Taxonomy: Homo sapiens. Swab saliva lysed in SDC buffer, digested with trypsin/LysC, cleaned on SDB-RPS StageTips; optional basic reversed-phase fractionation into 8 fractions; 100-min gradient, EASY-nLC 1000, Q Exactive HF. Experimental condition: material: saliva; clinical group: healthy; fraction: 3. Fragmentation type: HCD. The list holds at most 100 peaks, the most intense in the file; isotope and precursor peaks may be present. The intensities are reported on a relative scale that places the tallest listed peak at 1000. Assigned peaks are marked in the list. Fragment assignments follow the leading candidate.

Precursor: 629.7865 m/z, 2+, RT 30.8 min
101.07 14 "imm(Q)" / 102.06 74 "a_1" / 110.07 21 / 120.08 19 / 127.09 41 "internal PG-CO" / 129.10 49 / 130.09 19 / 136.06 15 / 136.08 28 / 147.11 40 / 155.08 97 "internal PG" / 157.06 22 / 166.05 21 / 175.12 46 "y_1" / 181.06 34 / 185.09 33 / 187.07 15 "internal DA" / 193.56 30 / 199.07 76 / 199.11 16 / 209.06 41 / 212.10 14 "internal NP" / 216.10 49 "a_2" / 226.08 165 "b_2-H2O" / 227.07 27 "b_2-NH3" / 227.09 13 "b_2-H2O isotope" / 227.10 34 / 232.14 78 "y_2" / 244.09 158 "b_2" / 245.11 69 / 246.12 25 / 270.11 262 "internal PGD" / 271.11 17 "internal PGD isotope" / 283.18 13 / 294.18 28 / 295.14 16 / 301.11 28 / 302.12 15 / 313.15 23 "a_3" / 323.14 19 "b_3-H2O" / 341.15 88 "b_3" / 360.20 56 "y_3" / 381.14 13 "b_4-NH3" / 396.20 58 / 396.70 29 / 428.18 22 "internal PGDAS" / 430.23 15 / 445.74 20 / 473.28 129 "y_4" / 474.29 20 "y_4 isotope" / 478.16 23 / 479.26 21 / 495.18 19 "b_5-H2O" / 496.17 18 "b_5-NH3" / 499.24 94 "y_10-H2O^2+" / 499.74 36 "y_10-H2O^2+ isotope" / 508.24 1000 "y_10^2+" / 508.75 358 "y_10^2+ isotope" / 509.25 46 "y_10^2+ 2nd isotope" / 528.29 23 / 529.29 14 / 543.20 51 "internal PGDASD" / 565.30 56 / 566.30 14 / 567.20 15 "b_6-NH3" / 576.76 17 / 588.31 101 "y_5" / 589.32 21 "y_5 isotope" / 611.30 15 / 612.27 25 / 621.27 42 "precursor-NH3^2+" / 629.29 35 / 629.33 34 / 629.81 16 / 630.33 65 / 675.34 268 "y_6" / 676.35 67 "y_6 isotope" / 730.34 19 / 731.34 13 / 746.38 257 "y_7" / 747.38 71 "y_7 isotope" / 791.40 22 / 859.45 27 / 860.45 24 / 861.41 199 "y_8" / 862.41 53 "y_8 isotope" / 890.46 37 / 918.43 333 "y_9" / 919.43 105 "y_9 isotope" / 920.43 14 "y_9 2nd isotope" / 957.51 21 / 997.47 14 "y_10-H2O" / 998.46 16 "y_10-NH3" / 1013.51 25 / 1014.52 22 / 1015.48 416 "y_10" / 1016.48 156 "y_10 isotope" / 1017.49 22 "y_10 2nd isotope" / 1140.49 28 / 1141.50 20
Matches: {"ENPGDASDLQGR": "99%"}
Molecular formula: C49H79N17O22
Monoisotopic mass: 1257.5586 Da
Share of listed intensity explained: 79%
Observed mass: 1257.558 Da